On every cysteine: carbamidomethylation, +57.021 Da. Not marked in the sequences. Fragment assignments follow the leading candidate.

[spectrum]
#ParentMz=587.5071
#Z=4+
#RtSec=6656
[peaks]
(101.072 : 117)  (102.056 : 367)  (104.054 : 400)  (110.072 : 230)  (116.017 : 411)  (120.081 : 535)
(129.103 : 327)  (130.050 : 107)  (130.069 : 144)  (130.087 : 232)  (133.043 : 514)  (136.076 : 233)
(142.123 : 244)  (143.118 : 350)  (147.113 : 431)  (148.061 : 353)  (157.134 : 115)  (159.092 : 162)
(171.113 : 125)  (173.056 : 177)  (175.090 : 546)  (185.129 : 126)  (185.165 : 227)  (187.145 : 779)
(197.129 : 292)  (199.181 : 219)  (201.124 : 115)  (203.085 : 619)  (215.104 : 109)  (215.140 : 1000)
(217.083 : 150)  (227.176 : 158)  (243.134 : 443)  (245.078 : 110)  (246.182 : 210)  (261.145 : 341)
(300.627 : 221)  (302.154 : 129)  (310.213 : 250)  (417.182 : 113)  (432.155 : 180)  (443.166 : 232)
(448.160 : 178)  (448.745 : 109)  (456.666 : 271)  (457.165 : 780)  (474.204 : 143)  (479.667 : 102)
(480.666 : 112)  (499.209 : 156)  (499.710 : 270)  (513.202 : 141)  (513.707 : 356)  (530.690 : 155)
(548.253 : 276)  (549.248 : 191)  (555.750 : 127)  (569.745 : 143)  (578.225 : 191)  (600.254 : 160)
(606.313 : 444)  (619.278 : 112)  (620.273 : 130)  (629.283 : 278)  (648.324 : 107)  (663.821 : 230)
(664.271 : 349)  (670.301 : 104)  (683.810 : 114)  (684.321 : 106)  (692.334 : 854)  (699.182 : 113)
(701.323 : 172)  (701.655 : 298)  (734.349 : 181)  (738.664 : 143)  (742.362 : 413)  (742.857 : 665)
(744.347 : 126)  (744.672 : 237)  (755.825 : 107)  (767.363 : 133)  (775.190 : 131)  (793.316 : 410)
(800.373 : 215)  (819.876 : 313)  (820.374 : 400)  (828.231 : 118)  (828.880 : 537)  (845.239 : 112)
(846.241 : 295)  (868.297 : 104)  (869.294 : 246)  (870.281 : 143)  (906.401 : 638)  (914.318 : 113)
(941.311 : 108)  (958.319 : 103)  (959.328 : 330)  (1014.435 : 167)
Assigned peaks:
102.056: immonium E
104.054: immonium M
110.072: immonium H
129.103: y1-H2O
130.087: y1-NH3
133.043: immonium C(cam)
147.113: y1
159.092: immonium W
175.090: a2
203.085: b2
246.182: y2
302.154: b3
417.182: b4
448.745: y7^2+
474.204: b5
606.313: y9^2+
663.821: y10^2+
692.334: y11^2+
734.349: y12-NH3^2+
742.857: y12^2+
800.373: y13^2+
819.876: y14-H2O^2+
820.374: y14-NH3^2+
828.880: y14^2+
1014.435: y18-H2O^2+
Assignment: MAVDGGCGDTGDWEGRWNHVK
Assignment confidence: confident, 99%
Modified residues: only the fixed ones
Calculated mass: 2345.9906 Da
Error: +3.7 ppm
Matched intensity: 33%
Cleavages seen: 13 of 20
Source protein: NEDD8-activating enzyme E1 catalytic subunit (UBA3, Q8TBC4)
Species: Homo sapiens
Neutral mass: 2345.999 Da
Order not shown by the fragments: M1-A2, G6-C7, W13-E14, G15-H19

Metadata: The sample derives from Homo sapiens. The sample: material: colorectal tissue, microdissected cells (FFPE); clinical group: adenoma. Proteins were proteolysed with trypsin. Ion dissociation was performed by HCD.